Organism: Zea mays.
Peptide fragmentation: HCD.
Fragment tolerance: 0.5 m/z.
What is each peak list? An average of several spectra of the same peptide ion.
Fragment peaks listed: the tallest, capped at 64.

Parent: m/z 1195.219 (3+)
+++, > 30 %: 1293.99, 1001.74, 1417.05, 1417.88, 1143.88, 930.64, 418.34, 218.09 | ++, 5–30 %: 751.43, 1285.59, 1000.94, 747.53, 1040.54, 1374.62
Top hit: GC[Carbamidomethyl]SDTTEFVNWDGIHYTEAAN[Deamidated]FHIASQILTGK, 0.25; GC[Carbamidomethyl]SDTTEFVN[Deamidated]WDGIHYTEAANFHIASQILTGK, 0.20; GC[Carbamidomethyl]SDTTEFVNWDGIHYTEAANFHIASQ[Deamidated]ILTGK, 0.15
These differ only in where the modification sits.
Peak assignments under the best match: 218.09 (b2) | 418.34 (y4) | 751.43 (b7) | 930.64 (y9) | 1001.74 (y18^2) | 1143.88 (y21^2) | 1285.59 (y23-H2O^2 or y23-NH3^2) | 1293.99 (y23^2) | 1417.05 (y25^2)